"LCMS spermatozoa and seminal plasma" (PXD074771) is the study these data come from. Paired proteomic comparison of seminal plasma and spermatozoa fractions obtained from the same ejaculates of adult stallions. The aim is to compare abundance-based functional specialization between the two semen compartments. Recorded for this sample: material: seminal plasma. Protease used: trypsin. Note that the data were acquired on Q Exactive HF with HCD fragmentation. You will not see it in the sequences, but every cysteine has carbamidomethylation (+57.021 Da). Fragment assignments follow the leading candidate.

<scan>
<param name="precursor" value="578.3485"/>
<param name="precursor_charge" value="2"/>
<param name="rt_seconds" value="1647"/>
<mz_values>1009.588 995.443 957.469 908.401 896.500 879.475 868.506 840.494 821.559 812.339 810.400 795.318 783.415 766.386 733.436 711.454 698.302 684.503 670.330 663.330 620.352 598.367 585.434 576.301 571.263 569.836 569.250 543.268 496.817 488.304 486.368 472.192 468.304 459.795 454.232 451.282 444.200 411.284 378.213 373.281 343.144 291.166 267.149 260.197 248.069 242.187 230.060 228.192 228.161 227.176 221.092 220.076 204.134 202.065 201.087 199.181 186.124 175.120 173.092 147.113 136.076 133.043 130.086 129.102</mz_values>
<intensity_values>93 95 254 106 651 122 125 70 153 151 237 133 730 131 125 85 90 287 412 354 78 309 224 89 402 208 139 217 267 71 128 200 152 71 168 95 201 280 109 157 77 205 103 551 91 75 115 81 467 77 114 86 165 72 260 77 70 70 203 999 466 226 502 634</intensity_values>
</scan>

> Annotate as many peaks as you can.
y1 +K	147.113
y2 +L	260.197
y3 +L	373.281
y4 +L	486.368
y5 +V	585.434
y6 +V	684.503
y7 +H	821.559
y7++	411.284
y8++ +N	468.304
y9++ +G	496.817
b2 +YG	221.092
b4 +NH	472.192
b5 +V	571.263
b6 +V	670.330
b7 +L	783.415
b8 +L	896.500
b9 +L	1009.588
y1-H2O	129.102
y1-NH3	130.086
y2-H2O	242.187
y8-NH3++	459.795
y9-NH3++	488.304
b7-NH3	766.386
b8-NH3	879.475
a4	444.200
a5	543.268
a8	868.506
prec-NH3++	569.836
internal LL-CO	199.181
internal LL	227.176
imm. Y	136.076

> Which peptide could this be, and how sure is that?
#1 YGNHVVLLLK [0.99]
Probably co-isolated: AEFFSSENVK, charge 2, m/z 579.28; its peaks: b2 201.087, y5 576.301, y6 663.330, y7 810.400, y8 957.469